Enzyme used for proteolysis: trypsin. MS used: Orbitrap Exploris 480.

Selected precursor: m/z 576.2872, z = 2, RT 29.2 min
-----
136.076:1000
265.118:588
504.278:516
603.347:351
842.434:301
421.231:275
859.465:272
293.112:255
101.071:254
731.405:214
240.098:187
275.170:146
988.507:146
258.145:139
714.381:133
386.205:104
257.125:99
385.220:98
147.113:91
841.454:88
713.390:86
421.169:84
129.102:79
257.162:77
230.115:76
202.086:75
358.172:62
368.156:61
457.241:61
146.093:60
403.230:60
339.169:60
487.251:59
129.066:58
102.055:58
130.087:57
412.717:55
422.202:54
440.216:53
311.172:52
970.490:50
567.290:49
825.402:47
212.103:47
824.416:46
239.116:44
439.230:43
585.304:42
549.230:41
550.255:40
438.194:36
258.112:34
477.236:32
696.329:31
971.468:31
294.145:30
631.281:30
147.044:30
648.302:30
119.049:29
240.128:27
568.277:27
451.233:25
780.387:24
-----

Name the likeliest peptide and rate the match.
YEQQVTQQK (99%)

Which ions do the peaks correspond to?
immonium Q	101.071
immonium E	102.055
y1-H2O	129.102
y1-NH3	130.087
immonium Y	136.076
y1	147.113
int TQ-H2O	212.103
int TQ	230.115
int QQ	257.125
y2-H2O	257.162
y2-NH3	258.145
a2	265.118
y2	275.170
b2	293.112
int TQQ	358.172
y3-H2O	385.220
y3-NH3	386.205
y3	403.230
b3	421.169
y7-H2O^2	421.231
int QQVT	457.241
y4-NH3	487.251
y4	504.278
b4	549.230
y5	603.347
b5	648.302
y6-H2O	713.390
y6-NH3	714.381
y6	731.405
y7-H2O	841.454
y7-NH3	842.434
y7	859.465
y8-H2O	970.490
y8	988.507

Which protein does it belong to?
Cytochrome c oxidase assembly protein COX14 (COX14, P39103), residues 44 to 52.

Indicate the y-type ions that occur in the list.
y1, y2, y3, y4, y5, y6, y7 and y8.

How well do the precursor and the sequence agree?
Taking 576.2882 as the calculated m/z, the error equals -1.7 ppm.

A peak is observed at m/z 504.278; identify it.
What appears at m/z 504.278 is y4, namely the last 4 residues (TQQK), charge 1+.